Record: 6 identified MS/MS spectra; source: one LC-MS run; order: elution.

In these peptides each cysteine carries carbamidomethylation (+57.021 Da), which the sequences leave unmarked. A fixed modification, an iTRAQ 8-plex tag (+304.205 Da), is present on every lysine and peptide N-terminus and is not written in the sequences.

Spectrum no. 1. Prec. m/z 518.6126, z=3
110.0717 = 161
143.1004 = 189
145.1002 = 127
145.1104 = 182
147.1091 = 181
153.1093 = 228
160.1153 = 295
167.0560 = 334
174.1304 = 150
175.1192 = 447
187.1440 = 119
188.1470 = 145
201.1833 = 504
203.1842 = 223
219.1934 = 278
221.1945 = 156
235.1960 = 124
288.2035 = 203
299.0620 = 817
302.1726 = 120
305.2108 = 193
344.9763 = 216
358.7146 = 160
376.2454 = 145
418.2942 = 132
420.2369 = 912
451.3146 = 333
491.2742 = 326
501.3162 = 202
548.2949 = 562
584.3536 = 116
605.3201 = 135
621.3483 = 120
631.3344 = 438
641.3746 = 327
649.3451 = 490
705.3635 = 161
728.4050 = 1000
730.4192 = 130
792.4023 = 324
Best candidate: DAGTISGM[+15.9949]NVLR
How sure: very high, 99%
Peaks accounted for:
110.0717 = 161 (n/a)
143.1004 = 189 (n/a)
145.1002 = 127 (n/a)
145.1104 = 182 (n/a)
147.1091 = 181 (n/a)
153.1093 = 228 (n/a)
160.1153 = 295 (n/a)
167.0560 = 334 (n/a)
174.1304 = 150 (n/a)
175.1192 = 447 (y1)
187.1440 = 119 (n/a)
188.1470 = 145 (n/a)
201.1833 = 504 (n/a)
203.1842 = 223 (n/a)
219.1934 = 278 (n/a)
221.1945 = 156 (n/a)
235.1960 = 124 (n/a)
288.2035 = 203 (y2)
299.0620 = 817 (n/a)
302.1726 = 120 (int. TIS)
305.2108 = 193 (intact tag)
344.9763 = 216 (n/a)
358.7146 = 160 (n/a)
376.2454 = 145 (n/a)
418.2942 = 132 (n/a)
420.2369 = 912 (b1)
451.3146 = 333 (n/a)
491.2742 = 326 (b2)
501.3162 = 202 (y4)
548.2949 = 562 (b3)
584.3536 = 116 (y5-CH4SO)
605.3201 = 135 (n/a)
621.3483 = 120 (a4)
631.3344 = 438 (b4-H2O)
641.3746 = 327 (y6-CH4SO)
649.3451 = 490 (b4)
705.3635 = 161 (y6)
728.4050 = 1000 (y7-CH4SO)
730.4192 = 130 (n/a)
792.4023 = 324 (y7)

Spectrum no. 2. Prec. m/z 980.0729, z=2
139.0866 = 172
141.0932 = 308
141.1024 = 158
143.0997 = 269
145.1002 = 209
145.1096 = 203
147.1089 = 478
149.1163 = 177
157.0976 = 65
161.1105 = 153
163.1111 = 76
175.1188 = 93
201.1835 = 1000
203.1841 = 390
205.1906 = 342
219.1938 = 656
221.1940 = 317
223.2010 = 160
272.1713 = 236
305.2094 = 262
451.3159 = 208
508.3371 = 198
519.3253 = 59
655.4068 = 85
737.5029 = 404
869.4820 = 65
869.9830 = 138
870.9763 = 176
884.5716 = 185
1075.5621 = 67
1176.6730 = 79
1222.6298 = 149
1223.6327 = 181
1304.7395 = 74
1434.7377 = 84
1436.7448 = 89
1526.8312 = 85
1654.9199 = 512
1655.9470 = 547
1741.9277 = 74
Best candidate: KFYEQFGK
How sure: very high, 99%
Peaks accounted for:
139.0866 = 172 (n/a)
141.0932 = 308 (n/a)
141.1024 = 158 (n/a)
143.0997 = 269 (n/a)
145.1002 = 209 (n/a)
145.1096 = 203 (n/a)
147.1089 = 478 (n/a)
149.1163 = 177 (n/a)
157.0976 = 65 (n/a)
161.1105 = 153 (n/a)
163.1111 = 76 (n/a)
175.1188 = 93 (n/a)
201.1835 = 1000 (n/a)
203.1841 = 390 (n/a)
205.1906 = 342 (n/a)
219.1938 = 656 (n/a)
221.1940 = 317 (n/a)
223.2010 = 160 (n/a)
272.1713 = 236 (n/a)
305.2094 = 262 (intact tag)
451.3159 = 208 (y1)
508.3371 = 198 (y2)
519.3253 = 59 (n/a)
655.4068 = 85 (y3)
737.5029 = 404 (b1)
869.4820 = 65 (n/a)
869.9830 = 138 (n/a)
870.9763 = 176 (n/a)
884.5716 = 185 (b2)
1075.5621 = 67 (y6)
1176.6730 = 79 (b4)
1222.6298 = 149 (y7)
1223.6327 = 181 (y7 13C)
1304.7395 = 74 (b5)
1434.7377 = 84 (n/a)
1436.7448 = 89 (n/a)
1526.8312 = 85 (n/a)
1654.9199 = 512 (n/a)
1655.9470 = 547 (n/a)
1741.9277 = 74 (n/a)

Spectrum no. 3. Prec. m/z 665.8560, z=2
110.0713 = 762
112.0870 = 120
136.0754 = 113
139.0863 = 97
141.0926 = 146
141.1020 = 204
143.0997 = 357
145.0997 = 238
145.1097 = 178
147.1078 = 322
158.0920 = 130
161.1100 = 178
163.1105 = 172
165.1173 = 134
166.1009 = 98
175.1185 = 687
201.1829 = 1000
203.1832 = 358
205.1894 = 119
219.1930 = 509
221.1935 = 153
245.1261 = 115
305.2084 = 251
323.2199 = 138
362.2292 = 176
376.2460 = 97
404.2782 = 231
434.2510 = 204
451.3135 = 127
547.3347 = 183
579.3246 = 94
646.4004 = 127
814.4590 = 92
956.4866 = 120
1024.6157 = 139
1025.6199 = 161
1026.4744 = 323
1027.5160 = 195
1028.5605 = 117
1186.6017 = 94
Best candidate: GNFEFGISR
How sure: high, 90%
Peaks accounted for:
110.0713 = 762 (n/a)
112.0870 = 120 (imm. R-NH3)
136.0754 = 113 (n/a)
139.0863 = 97 (n/a)
141.0926 = 146 (n/a)
141.1020 = 204 (n/a)
143.0997 = 357 (n/a)
145.0997 = 238 (n/a)
145.1097 = 178 (n/a)
147.1078 = 322 (n/a)
158.0920 = 130 (y1-NH3)
161.1100 = 178 (n/a)
163.1105 = 172 (n/a)
165.1173 = 134 (n/a)
166.1009 = 98 (n/a)
175.1185 = 687 (y1)
201.1829 = 1000 (n/a)
203.1832 = 358 (n/a)
205.1894 = 119 (n/a)
219.1930 = 509 (n/a)
221.1935 = 153 (n/a)
245.1261 = 115 (y2-NH3)
305.2084 = 251 (n/a)
323.2199 = 138 (n/a)
362.2292 = 176 (b1)
376.2460 = 97 (n/a)
404.2782 = 231 (n/a)
434.2510 = 204 (n/a)
451.3135 = 127 (n/a)
547.3347 = 183 (n/a)
579.3246 = 94 (y5)
646.4004 = 127 (n/a)
814.4590 = 92 (n/a)
956.4866 = 120 (b6)
1024.6157 = 139 (n/a)
1025.6199 = 161 (n/a)
1026.4744 = 323 (n/a)
1027.5160 = 195 (n/a)
1028.5605 = 117 (n/a)
1186.6017 = 94 (n/a)

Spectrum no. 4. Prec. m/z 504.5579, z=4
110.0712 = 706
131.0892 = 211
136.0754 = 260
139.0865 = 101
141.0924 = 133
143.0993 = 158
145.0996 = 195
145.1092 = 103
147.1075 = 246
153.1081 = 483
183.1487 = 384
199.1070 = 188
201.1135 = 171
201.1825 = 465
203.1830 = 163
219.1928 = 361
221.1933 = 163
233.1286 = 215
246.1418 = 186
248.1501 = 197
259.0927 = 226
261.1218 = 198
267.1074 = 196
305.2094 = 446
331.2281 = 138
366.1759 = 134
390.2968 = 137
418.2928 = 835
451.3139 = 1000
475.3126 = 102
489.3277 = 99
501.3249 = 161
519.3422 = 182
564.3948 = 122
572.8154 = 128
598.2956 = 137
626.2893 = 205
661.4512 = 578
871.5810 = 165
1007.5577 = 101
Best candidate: ITPYVEHPIPIK
How sure: very high, 99%
Peaks accounted for:
110.0712 = 706 (imm. H)
131.0892 = 211 (n/a)
136.0754 = 260 (imm. Y)
139.0865 = 101 (n/a)
141.0924 = 133 (n/a)
143.0993 = 158 (n/a)
145.0996 = 195 (n/a)
145.1092 = 103 (n/a)
147.1075 = 246 (n/a)
153.1081 = 483 (n/a)
183.1487 = 384 (n/a)
199.1070 = 188 (int. TP)
201.1135 = 171 (n/a)
201.1825 = 465 (n/a)
203.1830 = 163 (n/a)
219.1928 = 361 (n/a)
221.1933 = 163 (n/a)
233.1286 = 215 (int. PY-CO)
246.1418 = 186 (n/a)
248.1501 = 197 (n/a)
259.0927 = 226 (n/a)
261.1218 = 198 (int. PY)
267.1074 = 196 (int. EH)
305.2094 = 446 (intact tag)
331.2281 = 138 (y3 2+)
366.1759 = 134 (int. VEH)
390.2968 = 137 (a1)
418.2928 = 835 (b1)
451.3139 = 1000 (y1)
475.3126 = 102 (n/a)
489.3277 = 99 (n/a)
501.3249 = 161 (b2-H2O)
519.3422 = 182 (b2)
564.3948 = 122 (y2)
572.8154 = 128 (b7 2+)
598.2956 = 137 (n/a)
626.2893 = 205 (int. PYVEH)
661.4512 = 578 (y3)
871.5810 = 165 (y5)
1007.5577 = 101 (b6)

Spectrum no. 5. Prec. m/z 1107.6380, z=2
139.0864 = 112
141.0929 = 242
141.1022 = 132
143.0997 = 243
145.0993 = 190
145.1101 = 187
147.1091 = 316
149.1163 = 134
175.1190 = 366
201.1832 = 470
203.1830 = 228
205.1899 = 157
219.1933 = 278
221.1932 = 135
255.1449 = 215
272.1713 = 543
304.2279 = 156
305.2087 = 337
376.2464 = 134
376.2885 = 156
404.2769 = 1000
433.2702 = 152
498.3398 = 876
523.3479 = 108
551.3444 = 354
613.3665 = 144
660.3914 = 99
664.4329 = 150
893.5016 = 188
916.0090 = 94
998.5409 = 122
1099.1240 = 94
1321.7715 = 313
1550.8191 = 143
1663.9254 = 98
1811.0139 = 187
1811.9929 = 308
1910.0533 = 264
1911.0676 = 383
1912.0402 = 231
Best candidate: VFINDKFEDLIPR
How sure: very high, 99%
Peaks accounted for:
139.0864 = 112 (n/a)
141.0929 = 242 (n/a)
141.1022 = 132 (n/a)
143.0997 = 243 (n/a)
145.0993 = 190 (n/a)
145.1101 = 187 (n/a)
147.1091 = 316 (n/a)
149.1163 = 134 (n/a)
175.1190 = 366 (y1)
201.1832 = 470 (n/a)
203.1830 = 228 (n/a)
205.1899 = 157 (n/a)
219.1933 = 278 (n/a)
221.1932 = 135 (n/a)
255.1449 = 215 (y2-NH3)
272.1713 = 543 (y2)
304.2279 = 156 (n/a)
305.2087 = 337 (n/a)
376.2464 = 134 (n/a)
376.2885 = 156 (a1)
404.2769 = 1000 (b1)
433.2702 = 152 (n/a)
498.3398 = 876 (y4)
523.3479 = 108 (a2)
551.3444 = 354 (b2)
613.3665 = 144 (y5)
660.3914 = 99 (n/a)
664.4329 = 150 (b3)
893.5016 = 188 (b5)
916.0090 = 94 (n/a)
998.5409 = 122 (n/a)
1099.1240 = 94 (precursor-NH3 2+)
1321.7715 = 313 (y8)
1550.8191 = 143 (n/a)
1663.9254 = 98 (y11)
1811.0139 = 187 (y12)
1811.9929 = 308 (b10-H2O)
1910.0533 = 264 (n/a)
1911.0676 = 383 (n/a)
1912.0402 = 231 (n/a)

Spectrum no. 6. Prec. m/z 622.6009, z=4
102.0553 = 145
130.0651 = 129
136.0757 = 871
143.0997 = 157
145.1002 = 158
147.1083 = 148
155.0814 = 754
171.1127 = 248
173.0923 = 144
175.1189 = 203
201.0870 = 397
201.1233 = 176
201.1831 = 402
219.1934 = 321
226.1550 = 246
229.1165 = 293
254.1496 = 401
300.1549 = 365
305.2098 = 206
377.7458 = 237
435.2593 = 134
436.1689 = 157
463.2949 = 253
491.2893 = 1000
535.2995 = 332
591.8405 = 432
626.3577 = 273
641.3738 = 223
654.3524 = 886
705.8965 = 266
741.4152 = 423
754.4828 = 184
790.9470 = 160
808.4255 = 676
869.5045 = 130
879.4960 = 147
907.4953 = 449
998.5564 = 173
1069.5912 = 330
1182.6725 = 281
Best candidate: WYPGVVAEVLAEDKFR
How sure: very high, 99%
Peaks accounted for:
102.0553 = 145 (imm. E)
130.0651 = 129 (n/a)
136.0757 = 871 (imm. Y)
143.0997 = 157 (n/a)
145.1002 = 158 (n/a)
147.1083 = 148 (n/a)
155.0814 = 754 (int. PG)
171.1127 = 248 (int. VA)
173.0923 = 144 (int. AE-CO)
175.1189 = 203 (y1)
201.0870 = 397 (int. AE)
201.1233 = 176 (int. EV-CO)
201.1831 = 402 (n/a)
219.1934 = 321 (n/a)
226.1550 = 246 (n/a)
229.1165 = 293 (int. EV)
254.1496 = 401 (int. PGV)
300.1549 = 365 (int. VAE)
305.2098 = 206 (intact tag)
377.7458 = 237 (y3 2+)
435.2593 = 134 (y4 2+)
436.1689 = 157 (n/a)
463.2949 = 253 (a1)
491.2893 = 1000 (b1)
535.2995 = 332 (y6 2+)
591.8405 = 432 (y7 2+)
626.3577 = 273 (a2)
641.3738 = 223 (y8 2+)
654.3524 = 886 (b2)
705.8965 = 266 (y9 2+)
741.4152 = 423 (y10 2+)
754.4828 = 184 (y3)
790.9470 = 160 (y11 2+)
808.4255 = 676 (b4)
869.5045 = 130 (y4)
879.4960 = 147 (a5)
907.4953 = 449 (b5)
998.5564 = 173 (y5)
1069.5912 = 330 (y6)
1182.6725 = 281 (y7)

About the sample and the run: Organism: Prorocentrum donghaiense. Sample conditions: material: cells; medium: K medium in filtered seawater (30 psu); itraq mix: 19, 22, 25 and 28 °C, two biological replicates each. Proteolysis: trypsin. Data were collected with HCD fragmentation on Q Exactive.